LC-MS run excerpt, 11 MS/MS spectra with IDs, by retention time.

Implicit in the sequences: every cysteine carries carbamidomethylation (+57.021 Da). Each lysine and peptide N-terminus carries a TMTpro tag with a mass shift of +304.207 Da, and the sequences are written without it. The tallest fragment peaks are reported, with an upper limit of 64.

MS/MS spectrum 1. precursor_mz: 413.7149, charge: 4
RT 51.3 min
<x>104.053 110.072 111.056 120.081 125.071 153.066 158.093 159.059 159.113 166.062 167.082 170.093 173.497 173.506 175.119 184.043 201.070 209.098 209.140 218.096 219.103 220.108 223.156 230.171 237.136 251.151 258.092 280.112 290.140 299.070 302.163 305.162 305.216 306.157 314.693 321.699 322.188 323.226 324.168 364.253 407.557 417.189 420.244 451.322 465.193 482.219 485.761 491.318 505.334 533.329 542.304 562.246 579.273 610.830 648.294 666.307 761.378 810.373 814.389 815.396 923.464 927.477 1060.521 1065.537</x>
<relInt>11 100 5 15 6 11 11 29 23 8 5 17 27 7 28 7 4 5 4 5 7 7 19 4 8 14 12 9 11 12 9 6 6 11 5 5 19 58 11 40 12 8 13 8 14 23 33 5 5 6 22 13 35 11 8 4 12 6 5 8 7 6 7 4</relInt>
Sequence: NMSVHLSPCFR [99%]
Chemical formula: C65[13C]7H115N19[15N]2O19S2
Bond coverage: 6 of 10
Peak assignments:
- 104.053: imm M
- 110.072: imm H
- 120.081: imm F
- 158.093: y1-NH3
- 175.119: y1
- 290.140: y4++
- 305.162: y2-NH3
- 305.216: cleaved tag
- 306.157: y7+++
- 322.188: y2
- 324.168: int(SVH)
- 465.193: y3-NH3
- 482.219: y3
- 562.246: y4-NH3
- 579.273: y4
- 648.294: y5-H2O
- 666.307: y5
- 761.378: y6-H2O

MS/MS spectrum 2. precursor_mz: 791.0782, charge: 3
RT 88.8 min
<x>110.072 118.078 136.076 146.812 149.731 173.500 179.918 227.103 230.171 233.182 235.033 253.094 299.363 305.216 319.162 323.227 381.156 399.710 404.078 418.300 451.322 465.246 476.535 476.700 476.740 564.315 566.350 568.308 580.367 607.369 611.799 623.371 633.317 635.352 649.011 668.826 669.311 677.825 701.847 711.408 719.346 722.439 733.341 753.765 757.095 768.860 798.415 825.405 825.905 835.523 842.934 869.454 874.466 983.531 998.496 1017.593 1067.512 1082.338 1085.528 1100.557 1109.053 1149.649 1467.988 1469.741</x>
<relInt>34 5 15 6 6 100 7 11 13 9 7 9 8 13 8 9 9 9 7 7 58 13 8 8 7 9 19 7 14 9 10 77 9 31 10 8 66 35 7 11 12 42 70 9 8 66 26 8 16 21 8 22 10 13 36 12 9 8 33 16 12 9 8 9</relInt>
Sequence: CVAYAESHDQALVGDK [99%]
Chemical formula: C90[13C]14H165N23[15N]4O33S
Bond coverage: 15 of 15
Peak assignments:
- 110.072: imm H
- 136.076: imm Y
- 253.094: int(HD)
- 305.216: cleaved tag
- 381.156: int(HDQ)
- 451.322: y1
- 465.246: b1
- 564.315: b2
- 566.350: y2
- 611.799: b8++
- 623.371: y3
- 635.352: b3
- 669.311: b9++
- 722.439: y4
- 733.341: b10++
- 768.860: b11++
- 798.415: b4
- 825.405: b12++
- 825.905: b12++ M+1
- 835.523: y5
- 869.454: b5
- 998.496: b6
- 1017.593: y7-NH3
- 1067.512: b7-H2O
- 1085.528: b7
- 1149.649: y8

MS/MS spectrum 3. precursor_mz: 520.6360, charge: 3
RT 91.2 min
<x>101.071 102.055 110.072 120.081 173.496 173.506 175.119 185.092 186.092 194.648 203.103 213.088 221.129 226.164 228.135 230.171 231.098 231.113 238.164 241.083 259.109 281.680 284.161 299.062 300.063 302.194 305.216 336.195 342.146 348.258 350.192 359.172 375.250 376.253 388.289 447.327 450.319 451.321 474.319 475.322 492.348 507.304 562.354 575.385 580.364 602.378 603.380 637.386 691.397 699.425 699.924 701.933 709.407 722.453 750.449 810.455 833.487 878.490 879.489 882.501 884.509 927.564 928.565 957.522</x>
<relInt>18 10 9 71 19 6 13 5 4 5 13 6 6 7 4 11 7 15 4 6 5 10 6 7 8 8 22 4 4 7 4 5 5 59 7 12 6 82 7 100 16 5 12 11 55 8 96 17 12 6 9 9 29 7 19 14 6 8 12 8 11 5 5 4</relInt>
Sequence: AVQFTEEK [99%]
Chemical formula: C58[13C]14H116N12[15N]4O21
Bond coverage: 7 of 7
Peak assignments:
- 101.071: imm Q
- 102.055: imm E
- 120.081: imm F
- 203.103: int(TE-CO)
- 213.088: int(TE-H2O)
- 226.164: y1++
- 228.135: int(VQ)
- 231.098: int(TE)
- 281.680: y2-H2O++
- 305.216: cleaved tag
- 348.258: a1
- 376.253: b1
- 447.327: a2
- 451.321: y1
- 475.322: b2
- 562.354: y2-H2O
- 575.385: a3
- 580.364: y2
- 603.380: b3
- 691.397: y3-H2O
- 709.407: y3
- 722.453: a4
- 750.449: b4
- 810.455: y4
- 833.487: b5-H2O
- 957.522: y5

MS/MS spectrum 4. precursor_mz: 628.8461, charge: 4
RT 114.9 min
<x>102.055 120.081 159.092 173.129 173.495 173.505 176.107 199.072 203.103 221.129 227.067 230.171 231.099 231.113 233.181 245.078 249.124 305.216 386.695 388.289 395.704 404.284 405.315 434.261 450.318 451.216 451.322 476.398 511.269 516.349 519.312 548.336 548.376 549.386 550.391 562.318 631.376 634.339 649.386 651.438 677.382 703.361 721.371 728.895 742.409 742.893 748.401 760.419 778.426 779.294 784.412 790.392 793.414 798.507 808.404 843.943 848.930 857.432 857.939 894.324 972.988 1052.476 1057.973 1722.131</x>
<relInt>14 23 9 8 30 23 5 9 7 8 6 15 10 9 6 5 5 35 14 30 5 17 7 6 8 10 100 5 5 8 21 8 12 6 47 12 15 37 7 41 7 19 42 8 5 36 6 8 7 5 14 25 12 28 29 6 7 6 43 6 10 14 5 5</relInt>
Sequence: VDDSSEDKTEFTVK [99%]
Chemical formula: C91[13C]21H181N19[15N]6O38
Bond coverage: 12 of 13
Taxon: Mus musculus
Peak assignments:
- 102.055: imm E
- 120.081: imm F
- 203.103: int(TE-CO)
- 221.129: int(FT-CO)
- 227.067: int(ED-H2O)
- 231.099: int(TE)
- 231.113: int(FT-H2O)
- 245.078: int(ED)
- 249.124: int(FT)
- 305.216: cleaved tag
- 404.284: b1
- 451.322: y1
- 519.312: b2
- 548.336: int(DK)
- 550.391: y2
- 631.376: int(DKT-H2O)
- 634.339: b3
- 649.386: int(DKT)
- 651.438: y3
- 677.382: int(EDK)
- 703.361: b4-H2O
- 721.371: b4
- 742.893: b8++
- 778.426: int(EDKT)
- 784.412: b9-H2O++
- 790.392: b5-H2O
- 793.414: b9++
- 798.507: y4
- 808.404: b5
- 848.930: b10-H2O++
- 857.939: b10++
- 972.988: b12-H2O++
- 1052.476: b7

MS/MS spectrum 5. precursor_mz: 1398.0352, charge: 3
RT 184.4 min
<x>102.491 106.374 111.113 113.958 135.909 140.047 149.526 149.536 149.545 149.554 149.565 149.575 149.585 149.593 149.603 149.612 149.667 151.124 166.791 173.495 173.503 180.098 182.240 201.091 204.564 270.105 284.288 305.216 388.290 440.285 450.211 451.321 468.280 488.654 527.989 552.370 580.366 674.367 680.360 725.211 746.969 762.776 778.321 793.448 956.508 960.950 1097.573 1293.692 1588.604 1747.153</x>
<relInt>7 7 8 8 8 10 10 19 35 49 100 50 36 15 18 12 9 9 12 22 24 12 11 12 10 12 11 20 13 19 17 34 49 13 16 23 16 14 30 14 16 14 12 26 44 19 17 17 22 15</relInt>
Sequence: YPDLYPQDEEEEEEAKPVEPVEETADTK [90%]
Chemical formula: C166[13C]21H286N34[15N]6O67
Bond coverage: 8 of 27
Taxon: Mus musculus
Peak assignments:
- 305.216: cleaved tag
- 440.285: a1
- 451.321: y1
- 468.280: b1
- 552.370: y2
- 680.360: b3
- 793.448: b4
- 956.508: b5
- 1097.573: y7
- 1293.692: y9

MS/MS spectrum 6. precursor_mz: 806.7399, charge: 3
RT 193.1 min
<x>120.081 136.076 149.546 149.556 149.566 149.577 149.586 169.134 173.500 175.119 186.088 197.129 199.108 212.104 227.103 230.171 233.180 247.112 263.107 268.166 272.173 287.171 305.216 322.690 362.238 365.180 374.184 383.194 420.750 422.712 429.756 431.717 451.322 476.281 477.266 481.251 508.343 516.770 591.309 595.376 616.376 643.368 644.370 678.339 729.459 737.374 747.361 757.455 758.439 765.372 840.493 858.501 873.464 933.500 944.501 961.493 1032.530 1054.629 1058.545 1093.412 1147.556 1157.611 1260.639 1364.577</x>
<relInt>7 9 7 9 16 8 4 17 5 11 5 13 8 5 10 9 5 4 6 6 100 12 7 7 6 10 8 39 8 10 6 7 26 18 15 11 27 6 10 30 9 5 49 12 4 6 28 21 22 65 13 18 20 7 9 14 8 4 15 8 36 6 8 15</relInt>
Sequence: GGGPALTPVPEFCTEDVDPR [90%]
Chemical formula: C99[13C]7H165N25[15N]2O35S
Bond coverage: 8 of 19
Taxon: Mus musculus
Peak assignments:
- 120.081: imm F
- 175.119: y1
- 212.104: int(GGP)
- 272.173: y2
- 305.216: cleaved tag
- 362.238: b1
- 476.281: b3
- 616.376: a5
- 644.370: b5
- 729.459: a6
- 757.455: b6
- 840.493: b7-H2O
- 858.501: b7
- 1054.629: b9
- 1364.577: y11

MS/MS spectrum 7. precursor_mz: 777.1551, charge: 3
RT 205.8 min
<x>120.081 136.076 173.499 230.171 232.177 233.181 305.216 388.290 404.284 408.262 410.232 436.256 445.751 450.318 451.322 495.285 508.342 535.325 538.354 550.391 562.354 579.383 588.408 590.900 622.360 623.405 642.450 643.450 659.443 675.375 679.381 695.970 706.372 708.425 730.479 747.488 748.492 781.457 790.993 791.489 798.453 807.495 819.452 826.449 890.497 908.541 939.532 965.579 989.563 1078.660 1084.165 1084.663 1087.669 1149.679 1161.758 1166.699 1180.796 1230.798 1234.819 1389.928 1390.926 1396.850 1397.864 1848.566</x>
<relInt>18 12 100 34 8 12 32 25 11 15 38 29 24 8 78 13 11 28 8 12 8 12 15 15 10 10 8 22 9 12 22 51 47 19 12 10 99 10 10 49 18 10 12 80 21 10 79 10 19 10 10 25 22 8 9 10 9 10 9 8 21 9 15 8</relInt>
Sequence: MVSGFIPLKPTVK [99%]
Chemical formula: C91[13C]21H188N18[15N]6O25S
Bond coverage: 10 of 12
Peak assignments:
- 120.081: imm F
- 305.216: cleaved tag
- 408.262: a1
- 436.256: b1
- 451.322: y1
- 535.325: b2
- 550.391: y2
- 590.900: y5++
- 622.360: b3
- 643.450: int(PLK)
- 679.381: b4
- 695.970: y7++
- 730.479: y4-H2O
- 748.492: y4
- 791.489: b9++
- 798.453: a5
- 826.449: b5
- 939.532: b6
- 1149.679: b8
- 1180.796: y5
- 1390.926: y7

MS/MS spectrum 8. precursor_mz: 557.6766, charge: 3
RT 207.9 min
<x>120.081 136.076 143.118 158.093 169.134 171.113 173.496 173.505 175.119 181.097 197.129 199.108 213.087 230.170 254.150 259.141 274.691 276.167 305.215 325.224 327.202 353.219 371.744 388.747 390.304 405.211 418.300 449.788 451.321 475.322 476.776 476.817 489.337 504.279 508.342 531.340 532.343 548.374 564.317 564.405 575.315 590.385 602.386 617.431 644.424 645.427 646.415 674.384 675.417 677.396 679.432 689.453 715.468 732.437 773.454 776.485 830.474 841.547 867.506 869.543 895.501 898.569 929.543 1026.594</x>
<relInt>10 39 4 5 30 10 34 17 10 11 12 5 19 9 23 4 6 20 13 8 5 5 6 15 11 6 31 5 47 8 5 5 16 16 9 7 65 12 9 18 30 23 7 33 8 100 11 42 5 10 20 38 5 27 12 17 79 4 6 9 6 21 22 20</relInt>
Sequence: LGGIPVGVVAVETR [99%]
Chemical formula: C69[13C]7H132N18[15N]2O21
Bond coverage: 13 of 13
Taxon: Mus musculus
Peak assignments:
- 143.118: int(GI-CO)
- 158.093: y1-NH3
- 169.134: int(PV-CO)
- 171.113: int(GI)
- 175.119: y1
- 197.129: int(PV)
- 254.150: int(PVG)
- 259.141: y2-NH3
- 276.167: y2
- 305.215: cleaved tag
- 327.202: int(GVVA)
- 353.219: int(PVGV)
- 390.304: a1
- 405.211: y3
- 418.300: b1
- 475.322: b2
- 504.279: y4
- 532.343: b3
- 575.315: y5
- 617.431: a4
- 645.427: b4
- 674.384: y6
- 773.454: y7
- 830.474: y8
- 841.547: b6
- 898.569: b7
- 929.543: y9
- 1026.594: y10

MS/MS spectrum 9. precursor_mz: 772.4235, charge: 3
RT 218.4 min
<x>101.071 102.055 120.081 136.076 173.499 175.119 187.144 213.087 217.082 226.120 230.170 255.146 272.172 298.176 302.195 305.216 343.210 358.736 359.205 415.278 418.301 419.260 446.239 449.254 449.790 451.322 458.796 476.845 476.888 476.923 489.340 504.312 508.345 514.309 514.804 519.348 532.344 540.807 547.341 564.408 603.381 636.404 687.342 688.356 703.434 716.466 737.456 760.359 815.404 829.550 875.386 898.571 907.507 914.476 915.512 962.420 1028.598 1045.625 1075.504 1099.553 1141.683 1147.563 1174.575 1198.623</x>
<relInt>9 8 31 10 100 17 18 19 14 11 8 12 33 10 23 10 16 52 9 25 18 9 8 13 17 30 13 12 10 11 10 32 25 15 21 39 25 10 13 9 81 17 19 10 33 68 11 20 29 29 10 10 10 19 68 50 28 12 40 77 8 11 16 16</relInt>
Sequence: LTPSPDIIVLSDNEASSPR [90%]
Chemical formula: C94[13C]7H168N24[15N]2O35
Bond coverage: 14 of 18
Taxon: Mus musculus
Peak assignments:
- 102.055: imm E
- 175.119: y1
- 255.146: y2-NH3
- 272.172: y2
- 305.216: cleaved tag
- 359.205: y3
- 418.301: b1
- 446.239: y4
- 519.348: b2
- 703.434: b4
- 760.359: y7
- 875.386: y8
- 915.512: b6
- 962.420: y9
- 1028.598: b7
- 1075.504: y10
- 1141.683: b8
- 1174.575: y11
Apparently also in the isolation window: AQVLLSEAVGQVQSQEAPR/3 at m/z 772.10, with y3 343.210, b2 504.312, b3 603.381, y6 687.342, b4 716.466, y7 815.404, b5 829.550, y8 914.476, b7 1045.625, y10 1099.553, y11 1198.623

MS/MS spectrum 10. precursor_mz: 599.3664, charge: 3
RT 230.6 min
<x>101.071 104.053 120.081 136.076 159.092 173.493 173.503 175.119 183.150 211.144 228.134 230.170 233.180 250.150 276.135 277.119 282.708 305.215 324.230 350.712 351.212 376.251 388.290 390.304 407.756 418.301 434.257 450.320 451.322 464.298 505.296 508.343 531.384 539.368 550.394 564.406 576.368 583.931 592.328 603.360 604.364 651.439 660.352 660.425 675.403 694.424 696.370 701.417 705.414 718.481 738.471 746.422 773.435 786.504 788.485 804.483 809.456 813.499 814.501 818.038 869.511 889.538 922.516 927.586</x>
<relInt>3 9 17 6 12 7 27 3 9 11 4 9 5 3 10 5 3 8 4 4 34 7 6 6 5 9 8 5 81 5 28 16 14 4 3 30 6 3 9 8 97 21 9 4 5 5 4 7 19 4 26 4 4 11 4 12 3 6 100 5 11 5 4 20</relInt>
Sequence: AEVPLIMSSIK [99%]
Chemical formula: C69[13C]14H144N14[15N]4O22S
Bond coverage: 10 of 10
Taxon: Mus musculus
Peak assignments:
- 104.053: imm M
- 183.150: int(PL-CO)
- 211.144: int(PL)
- 282.708: y2++
- 305.215: cleaved tag
- 324.230: int(PLI)
- 376.251: b1
- 451.322: y1
- 505.296: b2
- 564.406: y2
- 576.368: a3
- 604.364: b3
- 651.439: y3
- 701.417: b4
- 738.471: y4
- 786.504: a5
- 814.501: b5
- 869.511: y5
- 927.586: b6

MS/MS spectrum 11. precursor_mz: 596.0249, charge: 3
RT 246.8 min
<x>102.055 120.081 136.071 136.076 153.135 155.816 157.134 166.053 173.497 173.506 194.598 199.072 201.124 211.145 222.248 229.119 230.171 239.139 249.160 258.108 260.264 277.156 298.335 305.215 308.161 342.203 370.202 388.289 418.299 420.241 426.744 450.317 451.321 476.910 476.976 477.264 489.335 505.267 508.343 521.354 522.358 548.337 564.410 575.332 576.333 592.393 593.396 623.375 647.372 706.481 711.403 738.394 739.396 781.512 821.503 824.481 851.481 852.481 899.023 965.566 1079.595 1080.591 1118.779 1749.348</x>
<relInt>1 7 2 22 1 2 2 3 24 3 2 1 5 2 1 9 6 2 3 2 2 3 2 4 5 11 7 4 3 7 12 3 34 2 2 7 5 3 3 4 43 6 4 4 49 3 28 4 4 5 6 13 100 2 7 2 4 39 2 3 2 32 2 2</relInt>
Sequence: DGVYILDLAAK [99%]
Chemical formula: C70[13C]14H138N14[15N]4O23
Bond coverage: 10 of 10
Taxon: Mus musculus
Peak assignments:
- 136.076: imm Y
- 201.124: int(LD-CO)
- 229.119: int(LD)
- 249.160: int(YI-CO)
- 277.156: int(YI)
- 305.215: cleaved tag
- 342.203: int(ILD)
- 420.241: b1
- 451.321: y1
- 477.264: b2
- 505.267: int(YILD)
- 522.358: y2
- 548.337: a3
- 576.333: b3
- 593.396: y3
- 706.481: y4
- 711.403: a4
- 739.396: b4
- 821.503: y5
- 824.481: a5
- 852.481: b5
- 965.566: b6
- 1080.591: b7

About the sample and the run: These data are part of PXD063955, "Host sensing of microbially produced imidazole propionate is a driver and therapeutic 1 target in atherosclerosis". In terms of species, the sample is from Mus musculus. The enzyme used for digestion was trypsin. Instrument = Orbitrap Fusion; fragmentation = HCD.